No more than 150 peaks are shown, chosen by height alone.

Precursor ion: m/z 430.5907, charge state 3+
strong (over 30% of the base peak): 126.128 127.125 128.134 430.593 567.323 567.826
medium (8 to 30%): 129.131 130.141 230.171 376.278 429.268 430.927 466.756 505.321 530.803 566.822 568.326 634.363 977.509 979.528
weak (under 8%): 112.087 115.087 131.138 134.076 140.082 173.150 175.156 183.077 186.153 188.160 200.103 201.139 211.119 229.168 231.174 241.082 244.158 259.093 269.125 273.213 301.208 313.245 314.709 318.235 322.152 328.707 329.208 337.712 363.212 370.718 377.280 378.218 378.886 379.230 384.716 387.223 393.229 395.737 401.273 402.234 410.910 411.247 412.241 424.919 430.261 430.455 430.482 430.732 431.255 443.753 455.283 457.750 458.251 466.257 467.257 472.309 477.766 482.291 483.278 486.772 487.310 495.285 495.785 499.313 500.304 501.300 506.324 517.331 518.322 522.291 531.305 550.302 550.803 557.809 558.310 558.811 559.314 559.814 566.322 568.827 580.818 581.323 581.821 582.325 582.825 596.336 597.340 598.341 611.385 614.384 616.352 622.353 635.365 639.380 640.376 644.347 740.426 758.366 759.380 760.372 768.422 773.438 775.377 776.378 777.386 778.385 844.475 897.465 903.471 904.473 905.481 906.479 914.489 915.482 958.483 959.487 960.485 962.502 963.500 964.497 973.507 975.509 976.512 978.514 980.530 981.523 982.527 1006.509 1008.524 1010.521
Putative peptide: [TMT6plex]-AQAREEK[TMT6plex] (confidence 0.98)
Molecular formula: C49[13C]8H98N14[15N]2O17
Cleavages seen: 5 of 6
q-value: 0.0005
Assigned peaks: 112.087 (R-NH3 immonium), 126.128 (reporter), 127.125 (reporter), 128.134 (reporter), 129.131 (reporter), 130.141 (reporter), 131.138 (reporter), 230.171 (tag ion), 231.174 (tag ion iso1), 244.158 (y2-H2O++), 273.213 (a1), 301.208 (b1), 328.707 (b4++), 329.208 (b4++ iso1), 376.278 (y1), 377.280 (y1 iso1), 384.716 (b5-NH3++), 387.223 (y4-NH3++), 393.229 (b5++), 395.737 (y4++), 401.273 (a2), 412.241 (b2-NH3), 424.919 (prec-NH3+++), 430.593 (prec+++), 430.927 (prec+++ iso1), 457.750 (b6++), 458.251 (b6++ iso1), 472.309 (a3), 482.291 (b3-H2O), 483.278 (b3-NH3), 486.772 (y6-NH3++), 487.310 (y2-H2O), 495.285 (y6++), 495.785 (y6++ iso1), 500.304 (b3), 505.321 (y2), 506.324 (y2 iso1), 616.352 (y3-H2O), 634.363 (y3), 635.365 (y3 iso1), 639.380 (b4-NH3), 768.422 (b5-NH3), 773.438 (y4-NH3), 844.475 (y5-NH3), 897.465 (b6-NH3), 914.489 (b6)

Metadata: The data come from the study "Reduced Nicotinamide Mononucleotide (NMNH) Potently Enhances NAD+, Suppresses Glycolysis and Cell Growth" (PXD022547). The biological material was derived from Homo sapiens. Conditions of this sample: material: cultured cells. For digestion, trypsin was used. Run on Orbitrap Fusion Lumos, fragmented with HCD.